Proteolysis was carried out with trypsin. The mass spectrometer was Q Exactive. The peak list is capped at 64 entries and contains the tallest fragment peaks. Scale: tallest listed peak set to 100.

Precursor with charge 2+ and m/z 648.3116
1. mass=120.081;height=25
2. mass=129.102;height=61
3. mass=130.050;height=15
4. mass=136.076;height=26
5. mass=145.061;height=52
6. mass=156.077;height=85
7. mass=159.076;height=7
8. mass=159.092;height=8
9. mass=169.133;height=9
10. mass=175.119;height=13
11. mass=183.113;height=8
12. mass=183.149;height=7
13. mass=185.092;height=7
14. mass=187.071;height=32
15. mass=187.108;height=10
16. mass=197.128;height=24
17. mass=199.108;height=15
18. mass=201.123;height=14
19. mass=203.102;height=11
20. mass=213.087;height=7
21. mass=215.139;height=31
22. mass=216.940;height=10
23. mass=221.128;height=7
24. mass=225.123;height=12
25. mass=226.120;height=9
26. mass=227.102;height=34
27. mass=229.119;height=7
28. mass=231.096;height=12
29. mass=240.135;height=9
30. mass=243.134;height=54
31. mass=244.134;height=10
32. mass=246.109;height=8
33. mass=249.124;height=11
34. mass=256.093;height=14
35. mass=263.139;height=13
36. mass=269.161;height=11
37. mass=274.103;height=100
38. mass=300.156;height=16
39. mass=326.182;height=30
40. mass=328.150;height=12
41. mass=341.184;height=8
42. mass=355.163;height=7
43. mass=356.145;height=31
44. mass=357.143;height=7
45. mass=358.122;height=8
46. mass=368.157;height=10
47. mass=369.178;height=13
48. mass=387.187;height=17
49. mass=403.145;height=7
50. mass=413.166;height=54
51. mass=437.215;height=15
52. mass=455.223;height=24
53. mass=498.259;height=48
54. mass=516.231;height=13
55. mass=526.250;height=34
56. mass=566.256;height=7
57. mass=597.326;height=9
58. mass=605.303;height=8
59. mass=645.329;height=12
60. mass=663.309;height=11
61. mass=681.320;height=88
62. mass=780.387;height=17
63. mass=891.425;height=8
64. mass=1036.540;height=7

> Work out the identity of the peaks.
156.08 y1; 269.16 y2; 326.18 y3; 455.22 y4; 681.32 y6; 780.39 y7; 145.06 b2; 274.10 b3; 387.19 b4; 516.23 b5; 437.22 y4-18; 566.26 y5-18; 663.31 y6-18; 891.43 y8-18; 256.09 b3-18; 369.18 b4-18; 246.11 a3; 300.16 GEL internal; 356.15 PEE internal; 413.17 PEEG internal; 526.25 PEEGI internal

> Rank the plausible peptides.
{"SGELEVPEEGIH": "99%"}

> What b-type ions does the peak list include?
b2, b3, b4 and b5.

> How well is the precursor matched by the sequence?
Using the theoretical m/z of 648.3093, one obtains an error of +3.5 ppm.